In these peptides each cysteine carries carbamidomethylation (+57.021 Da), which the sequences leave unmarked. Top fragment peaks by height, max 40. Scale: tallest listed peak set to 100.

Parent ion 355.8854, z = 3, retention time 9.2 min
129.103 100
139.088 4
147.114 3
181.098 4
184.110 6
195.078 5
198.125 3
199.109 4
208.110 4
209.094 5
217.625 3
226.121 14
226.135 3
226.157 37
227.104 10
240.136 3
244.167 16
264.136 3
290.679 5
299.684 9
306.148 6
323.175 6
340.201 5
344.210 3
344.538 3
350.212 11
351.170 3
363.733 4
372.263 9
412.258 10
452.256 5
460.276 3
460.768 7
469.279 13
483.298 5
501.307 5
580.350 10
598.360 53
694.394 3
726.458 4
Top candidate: KNPKPEKPK
Estimated confidence: 99%
Alternatives: none
Mods: none
Calculated mass: 1064.6342 Da
Precursor mass error: +0.1 ppm
Cleavages seen: 8 of 8
Source protein: Large ribosomal subunit protein eL6 (LOC113503104, A0A7E5WJ27)
Observed mass: 1064.634 Da
Order not shown by the fragments: none
Fragment ions:
147.114	y1
244.167	y2
372.263	y3
501.307	y4
598.360	y5
299.684	y5²⁺
726.458	y6
363.733	y6²⁺
412.258	y7²⁺
469.279	y8²⁺
340.201	b3
694.394	b6
460.276	b8²⁺
129.103	y1-H2O
226.157	y2-H2O
483.298	y4-H2O
580.350	y5-H2O
290.679	y5-H2O²⁺
460.768	y8-NH3²⁺
226.121	b2-NH3
323.175	b3-NH3
350.212	parent-NH3³⁺
199.109	internal-PE-CO
209.094	internal-PE-H2O
227.104	internal-PE
452.256	internal-PKPE

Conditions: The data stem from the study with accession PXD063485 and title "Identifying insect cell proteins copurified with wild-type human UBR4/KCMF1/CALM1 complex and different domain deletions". The sample was taken from Trichoplusia ni. Sample conditions: strain: High Five cells; material: purified recombinant human UBR4/KCMF1/CALM1 complex with copurified insect proteins; extract: HisTrap affinity and size-exclusion purification. Digestion enzyme: trypsin. Acquired on Orbitrap Exploris 480 with HCD.